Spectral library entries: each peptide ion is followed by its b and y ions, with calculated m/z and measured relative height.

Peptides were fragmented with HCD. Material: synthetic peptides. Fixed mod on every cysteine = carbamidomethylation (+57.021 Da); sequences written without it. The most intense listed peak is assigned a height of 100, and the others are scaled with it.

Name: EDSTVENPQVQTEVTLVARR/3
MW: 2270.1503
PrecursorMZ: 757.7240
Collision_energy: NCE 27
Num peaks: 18
175.119 1 y1
245.077 6 b2
332.109 3 b3
433.157 4 b4
522.812 1 y9++
532.225 4 b5
586.841 4 y10++
636.375 3 y11++
661.268 2 b6
700.404 3 y12++
748.931 94 y13++
775.310 2 b7
805.952 57 y14++
870.474 100 y15++
920.008 31 y16++
970.532 15 y17++
1014.048 14 y18++
1071.561 2 y19++

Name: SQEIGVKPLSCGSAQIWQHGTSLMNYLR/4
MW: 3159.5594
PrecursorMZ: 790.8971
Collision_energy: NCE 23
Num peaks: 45
175.119 5 y1
216.098 92 b2
288.203 1 y2
345.140 61 b3
451.266 1 y3
458.225 13 b4
515.246 4 b5
565.309 3 y4
582.963 2 y14+++
596.301 6 y10++
614.314 5 b6
628.819 1 b12++
660.330 2 y11++
696.350 4 y5
708.003 4 y18+++
737.014 2 y19+++
742.409 2 b7
753.370 12 y12++
807.060 11 y21+++
809.434 1 y6
809.912 8 y13++
828.425 1 b16++
849.758 19 y22+++
873.941 8 y14++
882.781 6 y23+++
896.466 14 y7
901.788 72 y24+++
909.459 7 y15++
939.483 47 y25+++
952.546 1 b9
952.975 9 y16++
981.486 16 y17++
982.497 100 y26+++
985.494 1 b18++
997.514 3 y8
1039.578 1 b10
1054.535 8 y9
1061.501 5 y18++
1105.017 3 y19++
1161.560 1 y20++
1191.594 3 y10
1210.086 23 y21++
1274.133 2 y22++
1319.652 1 y11
1505.732 1 y12

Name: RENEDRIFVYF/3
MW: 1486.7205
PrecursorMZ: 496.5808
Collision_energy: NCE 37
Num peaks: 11
166.086 100 y1
286.151 2 b2
329.150 9 y2
400.686 32 b6++
457.228 16 b7++
529.237 4 b4
530.762 56 b8++
580.296 24 b9++
644.263 11 b5
661.828 5 b10++
1060.517 5 b8

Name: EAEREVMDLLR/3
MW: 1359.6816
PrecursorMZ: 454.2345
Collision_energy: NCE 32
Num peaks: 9
175.119 44 y1
288.203 22 y2
401.287 48 y3
516.314 100 y4
580.808 16 y9++
615.273 4 b5
616.327 11 y10++
647.354 64 y5
714.342 4 b6

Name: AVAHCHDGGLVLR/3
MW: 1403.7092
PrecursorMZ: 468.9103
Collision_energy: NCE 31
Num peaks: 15
171.113 41 b2
175.119 24 y1
288.203 10 y2
338.653 13 b6++
387.271 14 y3
396.166 23 b7++
513.761 29 y9++
557.377 12 y5
582.291 53 y10++
614.398 40 y6
617.809 100 y11++
667.343 12 y12++
729.425 28 y7
866.484 22 y8
1026.515 20 y9

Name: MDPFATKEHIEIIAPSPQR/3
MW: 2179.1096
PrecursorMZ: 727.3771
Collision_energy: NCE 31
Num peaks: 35
175.119 13 y1
244.135 2 y4++
247.075 14 b2
292.661 10 y5++
328.180 3 y6++
344.127 3 b3
400.230 7 y3
487.262 4 y4
529.242 6 b9++
562.233 4 b5
584.315 100 y5
585.784 5 b10++
630.857 3 y11++
650.306 23 b11++
655.352 57 y6
663.281 2 b6
706.848 8 b12++
759.425 5 y13++
763.390 2 b13++
768.436 40 y7
809.949 11 y14++
845.468 19 y15++
881.520 18 y8
919.002 15 y16++
920.418 1 b8
967.528 24 y17++
1010.563 29 y9
1025.042 4 y18++
1057.477 5 b9
1123.647 7 y10
1170.561 3 b10
1260.706 6 y11
1299.604 3 b11
1389.749 5 y12
1517.844 2 y13

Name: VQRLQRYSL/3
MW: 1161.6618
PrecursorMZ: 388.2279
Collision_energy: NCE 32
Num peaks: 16
132.102 6 y1
192.621 1 b3++
219.134 6 y2
228.134 1 b2
249.163 1 b4++
384.235 2 b3
391.243 5 b6++
468.275 16 y7++
472.775 1 b7++
497.319 1 b4
516.291 3 b8++
532.304 100 y8++
538.298 4 y4
625.378 1 b5
666.357 9 y5
779.441 9 y6

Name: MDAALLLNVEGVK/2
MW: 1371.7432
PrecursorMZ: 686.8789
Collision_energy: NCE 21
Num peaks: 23
147.113 25 y1
246.181 4 y2
247.075 20 b2
303.203 21 y3
318.112 45 b3
389.149 46 b4
432.245 11 y4
502.233 51 b5
531.314 9 y5
563.845 9 y11++
615.317 46 b6
645.357 55 y6
728.401 17 b7
758.441 100 y7
842.444 5 b8
871.525 89 y8
941.512 7 b9
984.609 54 y9
1055.646 18 y10
1070.555 6 b10
1126.683 15 y11
1226.645 7 b12
1241.710 5 y12

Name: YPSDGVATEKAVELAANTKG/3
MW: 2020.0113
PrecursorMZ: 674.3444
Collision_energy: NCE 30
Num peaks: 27
204.134 7 y2
261.123 8 b2
305.182 3 y3
348.155 3 b3
419.225 4 y4
463.182 2 b4
490.262 7 y5
551.317 2 y11++
560.269 5 b11++
561.299 8 y6
609.804 2 b12++
619.272 3 b6
666.362 5 y13++
674.383 100 y7
690.309 3 b7
701.880 7 y14++
751.415 2 y15++
779.925 6 y16++
803.426 11 y8
837.439 5 y17++
880.955 21 y18++
902.494 8 y9
920.400 3 b9
929.481 10 y19++
973.531 7 y10
1101.626 2 y11
1119.532 2 b11

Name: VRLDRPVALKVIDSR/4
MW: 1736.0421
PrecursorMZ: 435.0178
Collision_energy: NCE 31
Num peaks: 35
175.119 8 y1
245.635 7 y4++
256.177 2 b2
262.151 97 y2
295.169 4 y5++
301.187 1 y8+++
320.698 12 b5++
359.216 2 y6++
366.561 1 y10+++
369.261 1 b3
377.178 60 y3
383.580 1 b10+++
415.758 1 y7++
416.603 35 b11+++
418.594 1 y11+++
418.759 4 b7++
451.277 1 y8++
454.277 26 b8++
484.288 7 b4
490.262 57 y4
492.640 3 b13+++
494.631 1 y13+++
500.811 1 y9++
510.819 37 b9++
549.338 2 y10++
574.867 100 b10++
589.330 17 y5
624.401 9 b11++
640.389 1 b5
717.425 2 y6
819.494 1 y14++
830.509 1 y7
836.510 1 b7
901.547 1 y8
907.547 1 b8

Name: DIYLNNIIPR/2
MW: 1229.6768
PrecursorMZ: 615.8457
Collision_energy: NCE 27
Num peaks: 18
175.119 8 y1
229.118 29 b2
272.172 100 y2
363.716 3 y6++
385.256 34 y3
392.182 40 b3
420.259 2 y7++
498.340 16 y4
501.790 14 y8++
505.266 9 b4
612.383 28 y5
619.309 3 b5
726.426 89 y6
733.352 7 b6
839.510 54 y7
846.436 15 b7
959.520 3 b8
1002.573 55 y8

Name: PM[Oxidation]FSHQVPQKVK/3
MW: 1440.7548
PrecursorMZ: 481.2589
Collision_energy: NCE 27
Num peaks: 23
147.113 10 y1
245.095 8 b2
246.181 5 y2
300.197 16 y5++
308.631 5 b5++
372.660 100 b6++
374.276 4 y3
392.164 1 b3
413.761 4 y7++
422.195 42 b7++
479.196 1 b4
502.335 2 y4
525.806 2 y9++
534.750 3 b9++
598.798 5 b10++
599.388 94 y5
616.255 15 b5
648.332 9 b11++
672.858 16 y11++
698.456 18 y6
744.313 9 b6
826.515 6 y7
843.382 11 b7